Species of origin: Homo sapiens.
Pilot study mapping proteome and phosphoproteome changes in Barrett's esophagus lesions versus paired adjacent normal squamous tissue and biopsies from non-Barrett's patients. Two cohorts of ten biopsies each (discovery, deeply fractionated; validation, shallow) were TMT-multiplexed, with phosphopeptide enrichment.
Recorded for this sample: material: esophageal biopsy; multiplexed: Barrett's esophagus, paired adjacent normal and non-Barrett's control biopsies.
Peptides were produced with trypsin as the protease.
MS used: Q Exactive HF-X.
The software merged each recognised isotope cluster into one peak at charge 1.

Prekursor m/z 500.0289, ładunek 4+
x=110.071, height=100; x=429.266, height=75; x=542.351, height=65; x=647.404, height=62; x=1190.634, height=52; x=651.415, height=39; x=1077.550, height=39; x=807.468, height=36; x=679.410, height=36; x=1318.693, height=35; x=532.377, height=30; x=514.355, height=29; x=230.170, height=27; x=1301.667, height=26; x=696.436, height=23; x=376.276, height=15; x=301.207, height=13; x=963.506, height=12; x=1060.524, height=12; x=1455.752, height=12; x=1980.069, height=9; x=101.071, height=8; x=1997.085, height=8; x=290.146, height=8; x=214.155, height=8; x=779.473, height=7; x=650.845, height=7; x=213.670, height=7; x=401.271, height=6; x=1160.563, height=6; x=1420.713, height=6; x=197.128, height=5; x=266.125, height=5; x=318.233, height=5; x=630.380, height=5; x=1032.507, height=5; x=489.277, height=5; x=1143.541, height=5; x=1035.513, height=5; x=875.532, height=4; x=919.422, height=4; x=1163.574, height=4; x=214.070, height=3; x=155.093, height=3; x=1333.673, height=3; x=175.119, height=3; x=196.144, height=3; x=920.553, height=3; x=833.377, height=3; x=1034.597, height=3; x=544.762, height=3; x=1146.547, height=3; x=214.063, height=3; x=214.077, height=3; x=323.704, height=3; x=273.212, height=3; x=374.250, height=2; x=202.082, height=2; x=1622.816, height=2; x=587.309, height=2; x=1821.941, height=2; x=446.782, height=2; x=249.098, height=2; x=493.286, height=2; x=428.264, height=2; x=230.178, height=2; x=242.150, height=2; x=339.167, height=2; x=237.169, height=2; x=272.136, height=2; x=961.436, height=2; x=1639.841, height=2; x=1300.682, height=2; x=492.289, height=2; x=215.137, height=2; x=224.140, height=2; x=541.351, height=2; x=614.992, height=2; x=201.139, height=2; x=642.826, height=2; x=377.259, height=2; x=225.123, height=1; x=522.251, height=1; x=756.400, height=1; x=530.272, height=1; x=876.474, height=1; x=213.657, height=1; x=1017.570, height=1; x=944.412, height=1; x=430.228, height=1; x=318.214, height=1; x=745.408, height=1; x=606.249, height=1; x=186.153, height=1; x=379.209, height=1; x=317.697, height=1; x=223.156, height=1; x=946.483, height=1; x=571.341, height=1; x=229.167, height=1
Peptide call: (tmt)-AQLHQINSNDDRK(tmt) [99%]
Mods: a TMT 6/10/11-plex tag on the N-terminus and a TMT 6/10/11-plex tag on K13; Chemical formula: C78[13C]8H143N25[15N]2O27; Intensity explained: 82%; Protein's organism: Homo sapiens; Observed mass: 1996.086 Da
Matched peaks: immonium Q (101.071) | immonium H (110.071) | internal NS (202.082) | internal QL-CO (214.155) | tag ion (230.170) | internal QL (242.150) | internal HQ (266.125) | internal DR (272.136) | a1 (273.212) | b1 (301.207) | y1 (376.276) | internal QLH (379.209) | a2 (401.271) | b2 (429.266) | y5-NH3(2+) (430.228) | a3 (514.355) | y7-H2O(2+) (530.272) | y2 (532.377) | b3 (542.351) | y8-NH3(2+) (587.309) | y3-NH3 (630.380) | y3 (647.404) | y9-H2O(2+) (650.845) | a4 (651.415) | b4 (679.410) | y4-NH3 (745.408) | a5 (779.473) | b5 (807.468) | y5 (876.474) | b6 (920.553) | y6-NH3 (946.483) | y6 (963.506) | b7-NH3 (1017.570) | b7 (1034.597) | y7-NH3 (1060.524) | y7 (1077.550) | y8 (1190.634) | y9-H2O (1300.682) | y9-NH3 (1301.667) | y9 (1318.693) | b10-NH3 (1333.673) | y10 (1455.752) | precursor (1997.085)